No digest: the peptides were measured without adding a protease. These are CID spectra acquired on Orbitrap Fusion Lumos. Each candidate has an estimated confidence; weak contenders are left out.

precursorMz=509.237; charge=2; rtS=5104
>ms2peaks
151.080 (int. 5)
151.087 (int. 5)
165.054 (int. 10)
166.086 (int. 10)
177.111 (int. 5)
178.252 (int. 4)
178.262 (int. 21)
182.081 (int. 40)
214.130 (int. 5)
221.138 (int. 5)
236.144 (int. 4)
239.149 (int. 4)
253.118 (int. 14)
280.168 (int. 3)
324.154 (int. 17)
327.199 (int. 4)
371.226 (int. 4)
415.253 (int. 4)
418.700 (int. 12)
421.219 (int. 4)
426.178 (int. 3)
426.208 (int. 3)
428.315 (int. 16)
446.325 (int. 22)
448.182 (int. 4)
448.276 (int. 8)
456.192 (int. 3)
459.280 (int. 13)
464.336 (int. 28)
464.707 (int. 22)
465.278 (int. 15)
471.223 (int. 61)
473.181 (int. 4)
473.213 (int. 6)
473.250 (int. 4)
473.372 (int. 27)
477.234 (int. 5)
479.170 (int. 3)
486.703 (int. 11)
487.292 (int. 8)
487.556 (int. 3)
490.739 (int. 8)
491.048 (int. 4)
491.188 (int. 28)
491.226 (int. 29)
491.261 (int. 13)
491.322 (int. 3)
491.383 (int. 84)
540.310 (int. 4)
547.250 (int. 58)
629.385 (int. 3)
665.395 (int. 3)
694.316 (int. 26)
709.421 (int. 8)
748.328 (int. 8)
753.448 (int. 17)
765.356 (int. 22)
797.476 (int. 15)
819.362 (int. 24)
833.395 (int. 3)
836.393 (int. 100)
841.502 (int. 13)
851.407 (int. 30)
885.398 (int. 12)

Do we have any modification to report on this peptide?
Modifications to report: none.

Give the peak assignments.
182.081: y1, 253.118: y2, 324.154: y3, 471.223: y4, 448.182: b4, 547.250: b5, 694.316: b6, 765.356: b7, 836.393: b8, 748.328: b7-NH3, 819.362: b8-NH3

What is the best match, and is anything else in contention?
NAFDVFAAY
Est. probability: 99%
Runners-up: none in contention

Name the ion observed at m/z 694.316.
m/z: 694.316 | Ion: b6 | Description: the first 6 residues (NAFDVF), charge 1+